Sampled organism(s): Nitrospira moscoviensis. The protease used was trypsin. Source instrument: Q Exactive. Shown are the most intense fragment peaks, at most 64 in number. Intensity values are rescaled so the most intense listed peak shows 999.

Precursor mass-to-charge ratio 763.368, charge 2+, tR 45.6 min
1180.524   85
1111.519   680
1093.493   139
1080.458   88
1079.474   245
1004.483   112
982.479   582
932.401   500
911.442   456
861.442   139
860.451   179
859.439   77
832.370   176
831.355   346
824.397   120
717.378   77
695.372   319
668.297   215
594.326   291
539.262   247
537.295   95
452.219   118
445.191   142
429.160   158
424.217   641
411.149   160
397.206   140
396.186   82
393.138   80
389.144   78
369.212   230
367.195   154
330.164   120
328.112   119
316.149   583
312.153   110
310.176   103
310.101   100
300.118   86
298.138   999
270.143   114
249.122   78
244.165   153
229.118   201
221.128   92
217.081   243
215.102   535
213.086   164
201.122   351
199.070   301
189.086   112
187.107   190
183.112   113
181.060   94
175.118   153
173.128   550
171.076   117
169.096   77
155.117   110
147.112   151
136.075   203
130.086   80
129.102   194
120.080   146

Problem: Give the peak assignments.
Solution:
- 147.112: y(1) +K
- 310.176: y(2) +Y
- 367.195: y(3) +G
- 424.217: y(4) +G
- 537.295: y(5) +I
- 594.326: y(6) +G
- 695.372: y(7) +T
- 911.442: y(9) +SE
- 982.479: y(10) +A
- 1111.519: y(11) +E
- 215.102: b(2) +VD
- 316.149: b(3) +T
- 129.102: y(1)-H2O
- 130.086: y(1)-NH3
- 298.138: b(3)-H2O
- 397.206: b(4)-H2O
- 187.107: a(2)
- 173.128: internal TV-CO
- 183.112: internal TV-H2O
- 201.122: internal TV
- 229.118: internal VE
- 312.153: internal TVE-H2O
- 330.164: internal TVE
- 445.191: internal DTVE
- 136.075: Y immonium

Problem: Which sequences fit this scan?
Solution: VDTVEASETGIGGYK
P(correct): 99%
Other contenders: none
Apparently also in the isolation window: ESETFTYESYNR, charge 2, m/z 763.32; its peaks: y(1) 175.118, b(2) 217.081, y(5) 668.297, y(6) 831.355, y(7) 932.401, y(8) 1079.474, y(9) 1180.524